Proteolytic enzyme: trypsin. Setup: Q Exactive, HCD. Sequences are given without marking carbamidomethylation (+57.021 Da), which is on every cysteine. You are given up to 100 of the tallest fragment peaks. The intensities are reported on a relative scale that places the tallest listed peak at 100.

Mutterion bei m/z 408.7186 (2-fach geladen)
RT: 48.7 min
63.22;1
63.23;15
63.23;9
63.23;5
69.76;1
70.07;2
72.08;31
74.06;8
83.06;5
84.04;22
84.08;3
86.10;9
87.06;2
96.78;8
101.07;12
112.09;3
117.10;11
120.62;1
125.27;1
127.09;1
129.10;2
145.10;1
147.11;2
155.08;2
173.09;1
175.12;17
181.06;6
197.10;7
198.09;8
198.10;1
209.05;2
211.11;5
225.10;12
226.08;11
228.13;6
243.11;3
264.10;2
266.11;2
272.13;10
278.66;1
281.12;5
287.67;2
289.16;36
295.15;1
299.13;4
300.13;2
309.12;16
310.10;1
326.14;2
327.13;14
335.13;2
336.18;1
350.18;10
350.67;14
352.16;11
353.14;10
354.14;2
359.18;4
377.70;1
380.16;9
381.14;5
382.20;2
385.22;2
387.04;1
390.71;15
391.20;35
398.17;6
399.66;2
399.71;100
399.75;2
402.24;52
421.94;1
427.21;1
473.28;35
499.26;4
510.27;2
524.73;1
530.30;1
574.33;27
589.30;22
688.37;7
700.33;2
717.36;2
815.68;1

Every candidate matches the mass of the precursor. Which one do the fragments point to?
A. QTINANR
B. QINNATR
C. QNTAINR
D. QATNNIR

QNTAINR, labeled C.

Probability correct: 99%
Fragment annotation: y1 +R at 175.12, y2 +N at 289.16, y3 +I at 402.24, y4 +A at 473.28, y5 +T at 574.33, y5++ at 287.67, y6 +N at 688.37, b2 +QN at 243.11, y2-NH3 at 272.13, y3-NH3 at 385.22, y5-H2O++ at 278.66, y6-NH3++ at 336.18, b2-H2O at 225.10, b2-NH3 at 226.08, b3-H2O at 326.14, b3-NH3 at 327.13, b4-NH3 at 398.17, b5-H2O at 510.27, a1 at 101.07, parent-H2O++ at 399.71, int. TA-CO at 145.10, int. TA-H2O at 155.08, int. TA at 173.09, int. IN at 228.13, imm. T at 74.06, imm. Q-NH3 at 84.04, imm. L/I at 86.10, imm. N at 87.06, imm. R-NH3 at 112.09